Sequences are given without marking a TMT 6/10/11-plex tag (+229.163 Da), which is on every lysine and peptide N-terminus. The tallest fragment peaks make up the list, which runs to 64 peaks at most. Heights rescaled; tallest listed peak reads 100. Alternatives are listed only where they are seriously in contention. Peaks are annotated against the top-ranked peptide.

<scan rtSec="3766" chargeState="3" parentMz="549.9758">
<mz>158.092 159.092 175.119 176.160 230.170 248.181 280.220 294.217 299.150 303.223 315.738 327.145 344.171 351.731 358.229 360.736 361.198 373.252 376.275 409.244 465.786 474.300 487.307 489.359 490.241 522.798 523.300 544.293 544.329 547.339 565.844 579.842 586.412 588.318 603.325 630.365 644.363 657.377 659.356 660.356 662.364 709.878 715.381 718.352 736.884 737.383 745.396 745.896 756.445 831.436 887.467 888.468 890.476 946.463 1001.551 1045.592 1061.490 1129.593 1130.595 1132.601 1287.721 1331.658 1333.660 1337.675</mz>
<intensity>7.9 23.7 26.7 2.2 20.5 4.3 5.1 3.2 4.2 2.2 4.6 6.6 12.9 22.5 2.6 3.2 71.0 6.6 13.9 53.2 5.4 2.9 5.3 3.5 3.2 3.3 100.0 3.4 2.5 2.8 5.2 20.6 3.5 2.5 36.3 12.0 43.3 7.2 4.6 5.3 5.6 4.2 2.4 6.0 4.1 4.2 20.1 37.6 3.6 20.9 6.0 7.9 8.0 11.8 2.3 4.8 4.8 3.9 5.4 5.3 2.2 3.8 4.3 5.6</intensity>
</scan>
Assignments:
  523.300 b5^2
  361.198 y2
  409.244 b3^2
  644.363 b7^2
  603.325 y4
  175.119 y1
  159.092 imm W
  351.731 b2^2
  831.436 y6
  579.842 b6^2
  230.170 cleaved tag
  344.171 y2-NH3
  946.463 y7
  158.092 y1-NH3
  718.352 y5
  465.786 b4^2
  1045.592 b5
  1061.490 y8
  490.241 y3
  294.217 b1^2
  1287.721 b7
Call: KDDLDLEWR
Reliability: very high, 99%
Chemical formula: C68[13C]8H120N16[15N]2O22 | Calculated monoisotopic mass: 1646.9034 Da | Precursor mass error: +1.3 ppm | Observed mass: 1646.906 Da

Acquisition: Sample source (organism): Drosophila melanogaster. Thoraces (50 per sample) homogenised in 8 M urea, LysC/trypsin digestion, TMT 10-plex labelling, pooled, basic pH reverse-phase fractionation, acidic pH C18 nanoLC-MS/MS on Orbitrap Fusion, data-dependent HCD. Sample details: run type: fraction series; strain: w1118; material: thorax (skeletal muscle), male; mixed conditions: age 1 week and 8 weeks; fraction: 12. Proteins were digested with trypsin. Tandem mass spectra were obtained on Orbitrap Fusion by means of HCD fragmentation.